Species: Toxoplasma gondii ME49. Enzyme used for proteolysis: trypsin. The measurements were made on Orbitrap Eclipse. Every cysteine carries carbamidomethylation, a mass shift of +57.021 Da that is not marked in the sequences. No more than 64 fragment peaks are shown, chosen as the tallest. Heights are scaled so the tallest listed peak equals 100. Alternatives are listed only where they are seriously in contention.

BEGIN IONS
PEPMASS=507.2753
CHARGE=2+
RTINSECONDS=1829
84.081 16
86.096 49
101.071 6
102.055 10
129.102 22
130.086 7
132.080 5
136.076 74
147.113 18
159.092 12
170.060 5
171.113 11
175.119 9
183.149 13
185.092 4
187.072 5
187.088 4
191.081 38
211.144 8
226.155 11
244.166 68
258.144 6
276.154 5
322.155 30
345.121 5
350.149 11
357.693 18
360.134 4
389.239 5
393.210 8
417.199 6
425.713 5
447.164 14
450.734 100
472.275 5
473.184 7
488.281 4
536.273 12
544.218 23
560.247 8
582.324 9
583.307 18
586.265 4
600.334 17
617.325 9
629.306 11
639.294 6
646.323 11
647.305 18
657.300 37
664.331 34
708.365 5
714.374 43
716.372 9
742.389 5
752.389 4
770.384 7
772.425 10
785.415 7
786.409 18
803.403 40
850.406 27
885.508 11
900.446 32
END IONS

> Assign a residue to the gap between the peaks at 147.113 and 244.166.
The difference is 97.053, which corresponds to proline (P), residue mass 97.053.

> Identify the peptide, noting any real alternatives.
LPSCQAIPK
Certainty: 0.99

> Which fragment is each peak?
immonium K-NH3 = 84.081, immonium L/I = 86.096, immonium Q = 101.071, y1-H2O = 129.102, y1-NH3 = 130.086, y1 = 147.113, a2 = 183.149, int PS = 185.092, b2 = 211.144, y2-H2O = 226.155, y2 = 244.166, int PSC = 345.121, int CQA = 360.134, int SCQA = 447.164, y8²⁺ = 450.734, int PSCQ = 473.184, int PSCQA = 544.218, b5 = 586.265, a6 = 629.306, b6-H2O = 639.294, b6 = 657.300, y6 = 716.372, a7 = 742.389, b7 = 770.384, y7 = 803.403, b8-NH3 = 850.406, y8 = 900.446